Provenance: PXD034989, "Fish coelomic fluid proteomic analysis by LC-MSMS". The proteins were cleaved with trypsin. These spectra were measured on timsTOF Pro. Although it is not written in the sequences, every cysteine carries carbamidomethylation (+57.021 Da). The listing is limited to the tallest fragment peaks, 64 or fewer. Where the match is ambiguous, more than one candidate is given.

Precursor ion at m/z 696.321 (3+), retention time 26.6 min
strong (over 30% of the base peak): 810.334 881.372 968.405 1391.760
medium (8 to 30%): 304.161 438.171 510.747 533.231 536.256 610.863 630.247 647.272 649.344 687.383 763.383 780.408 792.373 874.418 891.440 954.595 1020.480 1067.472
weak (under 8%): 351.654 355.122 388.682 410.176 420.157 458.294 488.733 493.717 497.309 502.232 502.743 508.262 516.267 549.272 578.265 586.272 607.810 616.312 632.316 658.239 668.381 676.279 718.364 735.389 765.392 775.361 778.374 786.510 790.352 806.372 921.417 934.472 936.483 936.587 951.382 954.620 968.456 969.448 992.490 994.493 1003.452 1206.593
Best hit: VNNHALNQEVSAYNNDER
Assignment confidence: firm, 99%
Modified residues: none | Calculated mass: 2085.9464 Da | Intensity explained: 54% | Cleavages seen: 11 of 17 | Order taken from the database: V1-A5, N15-D16, E17-R18
Assigned peaks:
mz,ion
968.41,y8
810.33,y6
881.37,y7
1020.48,b9
647.27,y5
891.44,b8
763.38,b7
1067.47,y9
630.25,y5-NH3
649.34,b6
533.23,y4
510.75,b9(2+)
536.26,b5
874.42,b8-NH3
304.16,y2
951.38,y8-NH3
1206.59,b11
508.26,a5
1003.45,b9-NH3
502.23,b9-NH3(2+)
735.39,a7
992.49,a9
632.32,b6-NH3